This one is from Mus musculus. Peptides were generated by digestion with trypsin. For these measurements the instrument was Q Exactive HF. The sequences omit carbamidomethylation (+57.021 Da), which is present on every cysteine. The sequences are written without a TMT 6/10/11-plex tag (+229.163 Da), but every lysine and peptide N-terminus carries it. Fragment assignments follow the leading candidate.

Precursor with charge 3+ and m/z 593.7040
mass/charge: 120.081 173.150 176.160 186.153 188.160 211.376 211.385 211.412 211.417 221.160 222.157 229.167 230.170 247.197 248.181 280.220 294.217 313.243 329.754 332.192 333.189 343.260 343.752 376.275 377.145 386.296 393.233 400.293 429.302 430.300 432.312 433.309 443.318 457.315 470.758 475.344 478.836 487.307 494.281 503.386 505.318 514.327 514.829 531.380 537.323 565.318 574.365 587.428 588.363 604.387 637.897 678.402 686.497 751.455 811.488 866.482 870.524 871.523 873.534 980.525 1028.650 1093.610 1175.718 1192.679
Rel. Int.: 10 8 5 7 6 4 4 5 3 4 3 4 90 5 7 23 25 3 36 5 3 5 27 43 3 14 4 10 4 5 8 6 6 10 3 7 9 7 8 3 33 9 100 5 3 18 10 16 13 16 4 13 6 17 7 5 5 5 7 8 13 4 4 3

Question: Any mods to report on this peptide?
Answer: Modifications to report: none.

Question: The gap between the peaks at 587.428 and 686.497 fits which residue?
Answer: Difference 99.069, in line with valine (V) (residue mass 99.068).

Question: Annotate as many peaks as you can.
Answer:
376.275	y(1) +K
505.318	y(2) +E
604.387	y(3) +V
751.455	y(4) +F
866.482	y(5) +D
980.525	y(6) +N
1093.610	y(7) +I
1192.679	y(8) +V
587.428	b(1) +K
294.217	b(1)²⁺
686.497	b(2) +V
343.752	b(2)²⁺
400.293	b(3)²⁺ +I
457.315	b(4)²⁺ +N
1028.650	b(5) +D
514.829	b(5)²⁺
1175.718	b(6) +F
588.363	b(6)²⁺
637.897	b(7)²⁺ +V
487.307	y(2)-H2O
377.145	NDF internal
120.081	Imm-F
230.170	cleaved tag

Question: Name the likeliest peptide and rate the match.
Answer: KVINDFVEK
Estimated confidence: near certain, 99%

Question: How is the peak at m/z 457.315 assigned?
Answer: The signal at m/z 457.315 is annotated b(4)²⁺: the first 4 residues (KVIN), charge 2+.